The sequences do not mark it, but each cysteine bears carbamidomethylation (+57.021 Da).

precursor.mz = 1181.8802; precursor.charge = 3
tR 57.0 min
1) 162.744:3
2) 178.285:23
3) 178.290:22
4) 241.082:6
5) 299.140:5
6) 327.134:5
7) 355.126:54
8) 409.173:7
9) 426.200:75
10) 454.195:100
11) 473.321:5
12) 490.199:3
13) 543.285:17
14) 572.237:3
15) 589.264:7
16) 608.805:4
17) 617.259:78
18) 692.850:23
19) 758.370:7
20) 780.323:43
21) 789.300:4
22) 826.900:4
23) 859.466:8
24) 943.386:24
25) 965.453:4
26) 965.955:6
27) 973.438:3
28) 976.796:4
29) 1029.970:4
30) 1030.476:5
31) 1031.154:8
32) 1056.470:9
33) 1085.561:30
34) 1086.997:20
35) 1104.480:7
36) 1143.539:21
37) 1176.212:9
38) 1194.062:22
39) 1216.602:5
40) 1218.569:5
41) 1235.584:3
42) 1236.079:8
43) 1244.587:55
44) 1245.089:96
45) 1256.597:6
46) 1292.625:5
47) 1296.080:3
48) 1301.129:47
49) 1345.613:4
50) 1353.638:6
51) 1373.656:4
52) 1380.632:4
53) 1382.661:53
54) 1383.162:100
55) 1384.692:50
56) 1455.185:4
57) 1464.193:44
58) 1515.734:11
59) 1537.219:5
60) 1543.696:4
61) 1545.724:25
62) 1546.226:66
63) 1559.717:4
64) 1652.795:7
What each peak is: 473.321 is y4; 859.466 is y8; 1085.561 is y10; 543.285 is y10²⁺; 1216.602 is y11; 608.805 is y11²⁺; 1384.692 is y13; 692.850 is y13²⁺; 1515.734 is y14; 758.370 is y14²⁺; 1652.795 is y15; 826.900 is y15²⁺; 965.453 is y17²⁺; 1029.970 is y18²⁺; 1086.997 is y19²⁺; 1143.539 is y20²⁺; 1194.062 is y21²⁺; 1244.587 is y22²⁺; 1301.129 is y23²⁺; 1382.661 is y24²⁺; 1464.193 is y25²⁺; 1545.724 is y26²⁺; 241.082 is b2; 355.126 is b3; 454.195 is b4; 617.259 is b5; 780.323 is b6; 943.386 is b7; 1056.470 is b8; 1235.584 is y22-H2O²⁺; 1236.079 is y22-NH3²⁺; 1292.625 is y23-NH3²⁺; 1373.656 is y24-H2O²⁺; 1455.185 is y25-H2O²⁺; 1537.219 is y26-NH3²⁺; 1353.638 is b11-H2O; 327.134 is a3; 426.200 is a4; 589.264 is a5; 1176.212 is prec-NH3³⁺; 490.199 is int. YYY; 965.955 is y17²⁺ iso1; 1030.476 is y18²⁺ iso1; 1245.089 is y22²⁺ iso1; 1383.162 is y24²⁺ iso1; 1546.226 is y26²⁺ iso1
Peptide call: [-17.0265]-QENVYYYITTLNENYHMPAMPEGAEEGIRK
Probability: 99%
Not ruled out: none
Modified residues: cyclisation to pyroglutamate on the N-terminus
Elemental formula: C157H231N39O51S2
Precursor error: +1.8 ppm
Matched intensity: 91%
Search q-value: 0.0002
Observed mass: 3542.619 Da
Order not shown by the fragments: Q1-E2, N14-Y15, P18-A19, P21-E22, G23-E26, G27-K30

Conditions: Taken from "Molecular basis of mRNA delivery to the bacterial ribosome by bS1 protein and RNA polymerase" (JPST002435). The sample originates from Escherichia coli. Sample details: fraction: peptide SEC fraction 6. Protease: trypsin. Peptides were fragmented with HCD and the spectra were recorded on Orbitrap Fusion Lumos.